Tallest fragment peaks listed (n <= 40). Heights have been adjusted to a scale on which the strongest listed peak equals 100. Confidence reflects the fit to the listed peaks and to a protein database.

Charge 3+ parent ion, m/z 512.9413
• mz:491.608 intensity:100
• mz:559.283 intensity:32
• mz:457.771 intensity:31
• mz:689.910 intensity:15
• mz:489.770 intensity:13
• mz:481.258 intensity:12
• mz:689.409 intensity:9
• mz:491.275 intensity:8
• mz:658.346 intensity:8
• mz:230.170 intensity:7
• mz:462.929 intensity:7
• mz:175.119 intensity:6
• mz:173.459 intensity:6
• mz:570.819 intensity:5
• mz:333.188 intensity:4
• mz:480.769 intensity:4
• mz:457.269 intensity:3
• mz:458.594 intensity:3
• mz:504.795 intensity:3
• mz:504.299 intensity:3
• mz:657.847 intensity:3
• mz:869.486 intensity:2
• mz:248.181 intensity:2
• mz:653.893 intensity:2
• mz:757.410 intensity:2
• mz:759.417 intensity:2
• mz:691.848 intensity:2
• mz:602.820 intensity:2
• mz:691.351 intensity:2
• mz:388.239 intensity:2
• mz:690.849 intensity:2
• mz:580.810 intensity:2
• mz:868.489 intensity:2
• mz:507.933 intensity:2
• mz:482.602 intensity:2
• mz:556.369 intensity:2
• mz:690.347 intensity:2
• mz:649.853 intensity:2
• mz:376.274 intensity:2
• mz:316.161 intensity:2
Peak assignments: 175.119 is y(1); 230.170 is tag ion; 316.161 is y(3)-17; 333.188 is y(3); 480.769 is b(4)-18(2+); 481.258 is b(4)-17(2+); 489.770 is b(4)(2+); 491.608 is precursor-64(3+); 559.283 is y(5); 580.810 is y(8)(2+); 602.820 is b(6)(2+)
Match: [TMT6plex]-M[Oxidation]EK[TMT6plex]DPETGR, probability 0.98
Modified residues: a TMT 6/10/11-plex tag on the N-terminus, oxidation on M1 and a TMT 6/10/11-plex tag on K3
Formula: C58[13C]8H111N15[15N]2O22S
Explained intensity: 58%
Bonds covered: 4 of 8
Observed mass: 1535.802 Da

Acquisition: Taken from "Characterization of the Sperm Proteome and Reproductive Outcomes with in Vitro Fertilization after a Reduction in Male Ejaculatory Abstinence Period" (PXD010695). Taxonomy: Homo sapiens. Recorded for this sample: material: sperm from semen; clinical group: normal. Proteins were subjected to digestion with trypsin. Fragment spectra were generated by HCD and measured on Orbitrap Fusion.